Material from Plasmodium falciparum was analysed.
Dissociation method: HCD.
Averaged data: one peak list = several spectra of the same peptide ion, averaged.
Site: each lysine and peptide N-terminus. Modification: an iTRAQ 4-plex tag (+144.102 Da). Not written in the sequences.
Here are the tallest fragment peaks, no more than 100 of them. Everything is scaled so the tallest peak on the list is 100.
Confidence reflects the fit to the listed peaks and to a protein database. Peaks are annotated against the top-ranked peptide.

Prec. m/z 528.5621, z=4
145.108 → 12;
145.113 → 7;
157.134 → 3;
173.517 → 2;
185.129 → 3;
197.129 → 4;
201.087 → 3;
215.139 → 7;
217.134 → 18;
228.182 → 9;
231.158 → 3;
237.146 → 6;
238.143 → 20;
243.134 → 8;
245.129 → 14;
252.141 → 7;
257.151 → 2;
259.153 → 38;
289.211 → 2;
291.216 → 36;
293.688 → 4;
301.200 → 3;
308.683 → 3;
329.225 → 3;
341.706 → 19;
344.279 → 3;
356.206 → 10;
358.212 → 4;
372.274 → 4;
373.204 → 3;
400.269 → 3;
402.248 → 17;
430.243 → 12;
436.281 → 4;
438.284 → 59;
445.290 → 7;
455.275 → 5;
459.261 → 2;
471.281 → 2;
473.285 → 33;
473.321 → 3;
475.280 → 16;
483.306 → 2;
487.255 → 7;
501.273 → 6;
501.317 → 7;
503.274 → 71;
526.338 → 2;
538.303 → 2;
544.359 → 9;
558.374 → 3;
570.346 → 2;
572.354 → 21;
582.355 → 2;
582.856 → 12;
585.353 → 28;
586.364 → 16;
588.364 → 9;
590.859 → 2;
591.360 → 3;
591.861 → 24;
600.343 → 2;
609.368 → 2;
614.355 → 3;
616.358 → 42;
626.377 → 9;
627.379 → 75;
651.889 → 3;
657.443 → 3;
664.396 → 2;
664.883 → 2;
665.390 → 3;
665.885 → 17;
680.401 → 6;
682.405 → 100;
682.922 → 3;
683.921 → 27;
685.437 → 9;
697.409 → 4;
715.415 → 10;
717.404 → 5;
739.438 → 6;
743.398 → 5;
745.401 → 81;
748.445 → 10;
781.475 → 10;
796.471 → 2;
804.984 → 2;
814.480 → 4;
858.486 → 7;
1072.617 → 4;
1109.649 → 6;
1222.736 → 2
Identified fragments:
m/z 291.22: y1 +K
m/z 438.28: y2 +F
m/z 585.35: y3 +F
m/z 682.41: y4 +P
m/z 341.71: y4++
m/z 781.48: y5 +V
m/z 591.86: y7++ +EK
m/z 627.38: y8++ +A
m/z 683.92: y9++ +I
m/z 748.45: y10++ +E
m/z 804.98: y11++ +L
m/z 259.15: b1 +N
m/z 356.21: b2 +P
m/z 503.27: b3 +F
m/z 616.36: b4 +L
m/z 745.40: b5 +E
m/z 858.49: b6 +I
m/z 665.89: b9++ +AEK
m/z 715.42: b10++ +V
m/z 664.40: y4-H2O
m/z 582.86: y7-H2O++
m/z 739.44: y10-H2O++
m/z 796.47: y11-NH3++
m/z 231.16: a1
m/z 475.28: a3
m/z 588.36: a4
m/z 717.40: a5
m/z 157.13: internal IA-CO
m/z 185.13: internal IA
m/z 197.13: internal VP
m/z 201.09: internal AE
m/z 215.14: internal LE-CO
m/z 217.13: internal PF-CO
m/z 243.13: internal LE
m/z 245.13: internal PF
m/z 344.28: internal KV-CO
m/z 358.21: internal PFL
m/z 372.27: internal KV
m/z 402.25: internal EK
m/z 455.28: internal AEK-H2O
m/z 473.29: internal AEK
m/z 483.31: internal EKV-H2O
m/z 487.26: internal PFLE
m/z 501.32: internal EKV
m/z 572.35: internal AEKV
m/z 586.36: internal IAEK
m/z 600.34: internal PFLEI
m/z 145.11: cleaved tag
Sequences that fit:
1. NPFLEIAEKVPFFK, 99%
Modified residues: only the fixed ones
Molecular formula: C95[13C]9H159N20[15N]3O23
Theoretical neutral mass: 2110.2192 Da
Explained intensity: 82%
Cleavages seen: 12 of 13
Order not shown by the fragments: E8-K9